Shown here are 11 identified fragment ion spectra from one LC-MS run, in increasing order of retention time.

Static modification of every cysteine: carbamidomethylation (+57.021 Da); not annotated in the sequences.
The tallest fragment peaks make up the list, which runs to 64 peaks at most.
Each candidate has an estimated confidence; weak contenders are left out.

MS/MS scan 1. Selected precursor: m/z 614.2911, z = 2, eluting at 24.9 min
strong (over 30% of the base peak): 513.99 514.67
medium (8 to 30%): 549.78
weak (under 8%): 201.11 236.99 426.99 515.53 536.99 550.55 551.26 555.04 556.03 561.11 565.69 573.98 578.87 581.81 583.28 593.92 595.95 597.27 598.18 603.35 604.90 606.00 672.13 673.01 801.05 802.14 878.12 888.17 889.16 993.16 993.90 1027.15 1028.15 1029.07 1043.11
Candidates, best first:
1. AEPEEPAVEEK: 0.90
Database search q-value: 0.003 | Order taken from the database: A1-E2, P3-E4, P6-K11
Ion assignments: 672.13 y6, 801.05 y7 +E, 1027.15 y9 +PE, 513.99 y9²⁺, 556.03 b5, 673.01 y6 isotope, 1028.15 y9 isotope

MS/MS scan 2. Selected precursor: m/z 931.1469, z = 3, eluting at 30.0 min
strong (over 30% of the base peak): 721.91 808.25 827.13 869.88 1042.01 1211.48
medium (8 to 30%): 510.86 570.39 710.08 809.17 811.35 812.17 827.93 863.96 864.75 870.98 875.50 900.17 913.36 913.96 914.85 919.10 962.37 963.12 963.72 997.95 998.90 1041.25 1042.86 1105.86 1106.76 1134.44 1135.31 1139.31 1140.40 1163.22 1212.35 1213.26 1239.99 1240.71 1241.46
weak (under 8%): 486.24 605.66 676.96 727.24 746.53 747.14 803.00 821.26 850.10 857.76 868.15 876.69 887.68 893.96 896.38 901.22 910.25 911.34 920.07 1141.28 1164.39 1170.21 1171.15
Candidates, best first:
1. LAQGPGGESASSQPATAAAPAAPKPTQTTK: 0.99
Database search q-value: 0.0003 | Order taken from the database: L1-A2, G7-E8, S12-Q13, P14-A15, P20-A21, A22-K30
Ion assignments: 486.24 y9²⁺, 570.39 y11²⁺ +PA, 676.96 y14²⁺ +AAA, 727.24 y15²⁺ +T, 811.35 y17²⁺ +PA, 919.10 y19²⁺ +SQ, 962.37 y20²⁺ +S, 997.95 y21²⁺ +A, 1042.01 y22²⁺ +S, 1134.44 y24²⁺ +GE, 1163.22 y25²⁺ +G, 1211.48 y26²⁺ +P, 808.25 y26³⁺, 1239.99 y27²⁺ +G, 869.88 y28³⁺ +Q, 827.13 b19²⁺ or y27³⁺, 875.50 y18²⁺ or b20²⁺

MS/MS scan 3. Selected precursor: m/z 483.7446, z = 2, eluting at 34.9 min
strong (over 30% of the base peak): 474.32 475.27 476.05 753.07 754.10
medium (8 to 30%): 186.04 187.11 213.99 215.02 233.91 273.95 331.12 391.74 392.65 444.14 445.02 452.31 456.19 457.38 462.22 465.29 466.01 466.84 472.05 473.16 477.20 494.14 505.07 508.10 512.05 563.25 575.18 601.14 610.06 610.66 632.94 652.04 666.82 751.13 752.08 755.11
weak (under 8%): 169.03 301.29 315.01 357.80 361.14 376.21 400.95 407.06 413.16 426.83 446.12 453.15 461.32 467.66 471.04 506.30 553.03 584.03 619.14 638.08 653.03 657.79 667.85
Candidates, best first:
1. NVTFICGR: 0.98
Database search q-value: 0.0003 | Order taken from the database: N1-V2, C6-R8
Ion assignments: 505.07 y4, 652.04 y5 +F, 753.07 y6 +T, 213.99 b2 +NV, 315.01 b3 +T, 462.22 b4 +F, 575.18 b5 +I, 444.14 b4-H2O, 186.04 a2, 474.32 parent-H2O²⁺, 653.03 y5 isotope, 754.10 y6 isotope

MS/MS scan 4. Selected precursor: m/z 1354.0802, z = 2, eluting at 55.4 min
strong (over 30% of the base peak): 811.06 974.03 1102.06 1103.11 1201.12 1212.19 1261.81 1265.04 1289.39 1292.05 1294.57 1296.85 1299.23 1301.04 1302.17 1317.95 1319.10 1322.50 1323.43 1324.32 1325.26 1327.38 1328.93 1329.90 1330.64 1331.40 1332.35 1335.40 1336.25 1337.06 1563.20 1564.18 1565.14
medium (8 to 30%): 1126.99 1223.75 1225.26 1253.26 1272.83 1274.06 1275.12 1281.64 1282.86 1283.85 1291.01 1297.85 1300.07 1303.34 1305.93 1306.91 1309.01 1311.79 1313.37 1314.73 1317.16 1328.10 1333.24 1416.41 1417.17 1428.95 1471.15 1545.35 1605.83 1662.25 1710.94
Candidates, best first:
1. ALGGCNNPCTVFNTVQYCCTSQR: 0.90
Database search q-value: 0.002 | Order taken from the database: A1-L2, G3-T10, N13-T14, C18-R23
Ion assignments: 811.06 y6, 974.03 y7 +Y, 1102.06 y8 +Q, 1201.12 y9 +V, 1416.41 y11 +NT, 1563.20 y12 +F, 1662.25 y13 +V, 1261.81 y21²⁺, 1545.35 y12-H2O, 1103.11 y8 isotope

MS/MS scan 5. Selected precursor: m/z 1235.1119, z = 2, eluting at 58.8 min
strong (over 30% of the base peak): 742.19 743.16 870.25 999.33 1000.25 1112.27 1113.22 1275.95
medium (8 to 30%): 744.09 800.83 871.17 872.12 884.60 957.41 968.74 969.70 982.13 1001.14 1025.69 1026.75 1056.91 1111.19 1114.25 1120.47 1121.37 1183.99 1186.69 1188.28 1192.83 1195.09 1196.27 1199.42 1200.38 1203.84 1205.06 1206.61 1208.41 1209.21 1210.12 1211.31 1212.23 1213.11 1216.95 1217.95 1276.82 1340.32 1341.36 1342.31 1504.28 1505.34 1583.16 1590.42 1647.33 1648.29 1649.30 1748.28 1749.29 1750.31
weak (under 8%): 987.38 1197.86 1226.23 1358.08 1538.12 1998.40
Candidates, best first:
1. VEELSYTGSYLDIEKPINAGDR: 0.99
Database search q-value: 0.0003 | Order taken from the database: V1-L4, S5-G8, S9-D12, P16-R22
Ion assignments: 742.19 y7, 870.25 y8 +K, 999.33 y9 +E, 1112.27 y10 +I, 1590.42 y14, 1000.25 y18²⁺, 1111.19 b10-H2O, 743.16 y7 isotope, 871.17 y8 isotope, 1113.22 y10 isotope

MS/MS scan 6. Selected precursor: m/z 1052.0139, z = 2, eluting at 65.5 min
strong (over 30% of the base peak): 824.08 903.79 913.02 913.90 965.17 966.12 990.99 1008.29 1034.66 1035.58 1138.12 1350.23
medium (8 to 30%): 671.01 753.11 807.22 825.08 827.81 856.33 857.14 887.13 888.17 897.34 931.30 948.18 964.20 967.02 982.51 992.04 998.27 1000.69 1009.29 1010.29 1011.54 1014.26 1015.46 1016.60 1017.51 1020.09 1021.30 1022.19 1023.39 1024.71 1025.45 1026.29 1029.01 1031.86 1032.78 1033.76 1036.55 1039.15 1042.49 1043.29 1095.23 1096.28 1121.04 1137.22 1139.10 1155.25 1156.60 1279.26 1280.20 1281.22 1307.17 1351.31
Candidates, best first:
1. YDIGTGFGHFAIATQDVYK: 0.90
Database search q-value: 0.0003 | Order taken from the database: Y1-D2, T5-H9, A11-I12, T14-K19
Ion assignments: 753.11 y6, 824.08 y7 +A, 1008.29 y9 +AI, 1155.25 y10 +F, 827.81 y15²⁺, 856.33 y16²⁺ +G, 913.02 y17²⁺ +I, 948.18 b9, 1095.23 b10 +F, 1279.26 b12 +AI, 1350.23 b13 +A, 825.08 y7 isotope, 1009.29 y9 isotope, 1096.28 b10 isotope, 1280.20 b12 isotope, 1351.31 b13 isotope

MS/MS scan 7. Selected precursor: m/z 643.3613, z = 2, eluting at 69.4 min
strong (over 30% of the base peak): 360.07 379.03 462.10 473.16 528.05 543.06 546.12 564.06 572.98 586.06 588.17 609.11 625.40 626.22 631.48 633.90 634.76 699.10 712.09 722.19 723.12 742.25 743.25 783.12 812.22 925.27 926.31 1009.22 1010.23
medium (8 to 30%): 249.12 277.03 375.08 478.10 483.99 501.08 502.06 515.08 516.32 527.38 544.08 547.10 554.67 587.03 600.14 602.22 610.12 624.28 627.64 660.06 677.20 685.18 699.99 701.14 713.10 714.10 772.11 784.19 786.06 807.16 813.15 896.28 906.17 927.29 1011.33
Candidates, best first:
1. YLSSILFSSIR: 0.99
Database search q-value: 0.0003 | Order taken from the database: Y1-L2, S3-I5, S9-R11
Ion assignments: 375.08 y3 +SIR, 462.10 y4 +S, 609.11 y5 +F, 722.19 y6 +L, 1009.22 y9 +SSI, 277.03 b2 +YL, 564.06 b5 +SSI, 677.20 b6 +L, 249.12 a2, 633.90 parent-H2O²⁺, 610.12 y5 isotope, 1010.23 y9 isotope

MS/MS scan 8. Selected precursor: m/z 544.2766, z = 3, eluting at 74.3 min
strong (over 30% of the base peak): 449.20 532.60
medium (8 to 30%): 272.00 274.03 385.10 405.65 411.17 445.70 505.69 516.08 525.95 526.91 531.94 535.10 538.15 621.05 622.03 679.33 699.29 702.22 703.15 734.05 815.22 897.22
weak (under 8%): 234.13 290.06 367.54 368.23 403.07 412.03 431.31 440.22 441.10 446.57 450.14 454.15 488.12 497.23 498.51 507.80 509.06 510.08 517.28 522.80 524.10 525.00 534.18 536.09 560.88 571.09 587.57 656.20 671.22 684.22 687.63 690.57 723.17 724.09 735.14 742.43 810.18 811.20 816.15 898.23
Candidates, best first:
1. SWYAIISSNDFISK: 0.99
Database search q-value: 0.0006 | Order taken from the database: S1-W2, Y3-I5, N9-I12, S13-K14
Ion assignments: 723.17 y6, 810.18 y7 +S, 405.65 y7²⁺, 897.22 y8 +S, 449.20 y8²⁺, 505.69 y9²⁺ +I, 679.33 y12²⁺ +YAI, 274.03 b2 +SW, 621.05 b5 +YAI, 411.17 b7²⁺ +IS, 699.29 b12²⁺, 445.70 b8-H2O²⁺, 734.05 b6 or b13-H2O²⁺, 538.15 parent-H2O³⁺, 622.03 b5 isotope, 724.09 y6 isotope, 811.20 y7 isotope, 898.23 y8 isotope

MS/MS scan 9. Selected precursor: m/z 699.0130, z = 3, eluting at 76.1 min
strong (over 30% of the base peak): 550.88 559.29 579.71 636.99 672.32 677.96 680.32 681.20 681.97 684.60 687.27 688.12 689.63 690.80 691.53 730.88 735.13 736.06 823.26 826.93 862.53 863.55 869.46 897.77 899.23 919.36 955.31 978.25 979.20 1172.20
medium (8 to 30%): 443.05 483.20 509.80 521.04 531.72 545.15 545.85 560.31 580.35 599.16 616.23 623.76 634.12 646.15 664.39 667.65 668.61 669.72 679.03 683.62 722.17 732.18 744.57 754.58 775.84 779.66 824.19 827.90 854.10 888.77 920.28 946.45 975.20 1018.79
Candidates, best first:
1. DAANAFQHYVNETLAFGVK: 0.99
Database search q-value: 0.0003 | Order taken from the database: D1-A2, F6-Q7, H8-Y9, N11-A15, F16-V18
Ion assignments: 689.63 y12²⁺, 826.93 y14²⁺ +FQ, 862.53 y15²⁺ +A, 919.36 y16²⁺ +N, 955.31 y17²⁺ +A, 443.05 b5, 509.80 b9²⁺, 559.29 b10²⁺ +V, 823.26 b15²⁺, 975.20 b18²⁺ +FGV

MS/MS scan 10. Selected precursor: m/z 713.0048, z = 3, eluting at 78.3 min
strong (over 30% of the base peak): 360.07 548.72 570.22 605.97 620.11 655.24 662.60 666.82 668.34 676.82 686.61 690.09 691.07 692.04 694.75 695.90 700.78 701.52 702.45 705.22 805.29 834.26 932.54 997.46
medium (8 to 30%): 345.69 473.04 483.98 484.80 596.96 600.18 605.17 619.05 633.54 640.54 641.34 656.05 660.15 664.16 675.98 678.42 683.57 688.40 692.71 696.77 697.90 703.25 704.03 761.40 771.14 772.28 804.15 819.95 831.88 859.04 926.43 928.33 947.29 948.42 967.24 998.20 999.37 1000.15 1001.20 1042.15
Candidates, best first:
1. GIDENWAAALEYNPEAFAR: 0.99
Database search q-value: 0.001 | Order taken from the database: G1-D3, E4-N5, W6-A7, E11-N13, P14-R19
Ion assignments: 345.69 y6²⁺, 548.72 y9²⁺ +EYN, 605.17 y10²⁺ +L, 676.82 y12²⁺ +AA, 805.29 y14²⁺ +WA, 926.43 y16²⁺ +EN, 928.33 b9

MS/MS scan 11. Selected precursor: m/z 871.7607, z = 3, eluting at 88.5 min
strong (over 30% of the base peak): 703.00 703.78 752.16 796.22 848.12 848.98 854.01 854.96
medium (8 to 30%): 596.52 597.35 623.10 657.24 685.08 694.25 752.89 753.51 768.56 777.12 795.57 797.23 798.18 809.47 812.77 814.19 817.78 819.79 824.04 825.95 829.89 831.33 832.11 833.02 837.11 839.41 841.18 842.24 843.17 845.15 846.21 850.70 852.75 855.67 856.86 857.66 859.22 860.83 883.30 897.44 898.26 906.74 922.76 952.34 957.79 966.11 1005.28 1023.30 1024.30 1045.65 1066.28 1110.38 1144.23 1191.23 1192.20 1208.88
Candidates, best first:
1. SSYVSSDILASVPDPGAMAAAVWYR: 0.90
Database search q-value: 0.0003 | Order taken from the database: S1-I8, P13-A17, M18-A20, A21-R25
Ion assignments: 694.25 y5, 703.00 y13²⁺, 752.16 y14²⁺ +V, 796.22 y15²⁺ +S, 831.33 y16²⁺ +A, 839.41 b8, 952.34 b9 +L, 824.04 b17²⁺, 1045.65 y20²⁺ or b22²⁺

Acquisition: Digestion: trypsin. Fragmentation was done with CID. The fragment scans are low resolution (about ±0.5 m/z).